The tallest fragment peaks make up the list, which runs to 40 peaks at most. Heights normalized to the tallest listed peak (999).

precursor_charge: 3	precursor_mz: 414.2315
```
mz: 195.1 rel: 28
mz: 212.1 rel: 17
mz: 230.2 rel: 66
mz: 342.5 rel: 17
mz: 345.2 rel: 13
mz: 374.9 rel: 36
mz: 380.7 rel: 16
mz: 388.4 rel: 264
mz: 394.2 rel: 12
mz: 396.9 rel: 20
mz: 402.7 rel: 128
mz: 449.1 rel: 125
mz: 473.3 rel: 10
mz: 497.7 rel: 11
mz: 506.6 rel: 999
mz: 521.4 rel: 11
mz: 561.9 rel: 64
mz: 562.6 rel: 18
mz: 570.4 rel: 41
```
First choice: TQDGRPIANLR (70%); or TQDGRPIANIR (30%)
The sequence fits with Ile and with Leu.
Neutral mass: 1239.673 Da
Peaks accounted for for the leading candidate: {"b2": 230.2, "y8 2+": 449.1, "y9 2+": 506.6, "y10 2+": 570.4}

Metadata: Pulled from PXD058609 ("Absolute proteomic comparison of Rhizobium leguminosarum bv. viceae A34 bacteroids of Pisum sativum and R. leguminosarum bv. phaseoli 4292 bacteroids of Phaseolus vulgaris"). Bacteroid proteomes of near isogenic Rhizobium leguminosarum strains were compared between pea nodules (bv. viciae A34) and common bean nodules (bv. phaseoli 4292). Absolute protein abundance was measured with a Hi3 spike-in standard, using three biological replicates each run three times. Sample details: material: root nodule bacteroids. Protein cleavage by trypsin. MS2 spectra: CID, acquired on LTQ Orbitrap. Fragments were measured at unit resolution, so match them within 0.5 m/z.